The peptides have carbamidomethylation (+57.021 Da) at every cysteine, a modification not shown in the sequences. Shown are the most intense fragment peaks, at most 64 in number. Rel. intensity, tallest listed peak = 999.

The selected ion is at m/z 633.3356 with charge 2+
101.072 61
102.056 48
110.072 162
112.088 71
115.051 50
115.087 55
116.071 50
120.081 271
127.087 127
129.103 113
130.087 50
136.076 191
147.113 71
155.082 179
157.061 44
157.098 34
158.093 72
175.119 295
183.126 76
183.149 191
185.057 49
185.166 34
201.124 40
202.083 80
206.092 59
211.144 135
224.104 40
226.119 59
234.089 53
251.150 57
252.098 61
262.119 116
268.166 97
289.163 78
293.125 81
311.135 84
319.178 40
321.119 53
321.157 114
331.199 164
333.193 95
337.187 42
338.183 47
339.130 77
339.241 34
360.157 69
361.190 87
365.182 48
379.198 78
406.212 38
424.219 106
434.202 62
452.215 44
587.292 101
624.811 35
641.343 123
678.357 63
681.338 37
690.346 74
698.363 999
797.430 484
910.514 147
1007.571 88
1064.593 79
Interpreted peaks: y1 +R 175.119 | y2 +Y 338.183 | y5 +GFV 641.343 | y6 +G 698.363 | y7 +V 797.430 | y8 +L 910.514 | y9 +P 1007.571 | y10 +G 1064.593 | b2 +SN 202.083 | y1-NH3 158.093 | y2-NH3 321.157 | y6-NH3 681.338 | b2-NH3 185.057 | b4-NH3 339.130 | b5-NH3 452.215 | GG internal 115.051 | GP-CO internal 127.087 | VG-CO internal 129.103 | GP internal 155.082 | VG internal 157.098 | PL-CO internal 183.149 | PL internal 211.144 | GGF internal 262.119 | GPL internal 268.166 | VGGF internal 361.190 | imm(R-NH3) 112.088 | imm(F) 120.081 | imm(Y) 136.076
Candidates, best first:
- SNGPLVGGFVYR [99%]
Mods: none
Formula: C58H88N16O16
Calculated mass: 1264.6564 Da
Precursor error: +0.2 ppm
Protein match: Hedgehog-interacting protein (HHIP, Q96QV1)
Taxon: Homo sapiens
Observed mass: 1264.657 Da
Order not fixed by the main ion series: S1-N2, G8-V10

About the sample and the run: Material from Homo sapiens was analysed. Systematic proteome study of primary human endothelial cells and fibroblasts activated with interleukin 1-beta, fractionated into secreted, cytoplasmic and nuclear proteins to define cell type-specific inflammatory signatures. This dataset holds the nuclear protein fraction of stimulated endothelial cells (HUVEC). The sample: strain: HUVEC (primary human umbilical vein endothelial cells); material: endothelial cells; treatment: interleukin 1-beta; extract: nuclear protein fraction; method: label-free DDA, Q Exactive. Fragmentation mode: HCD.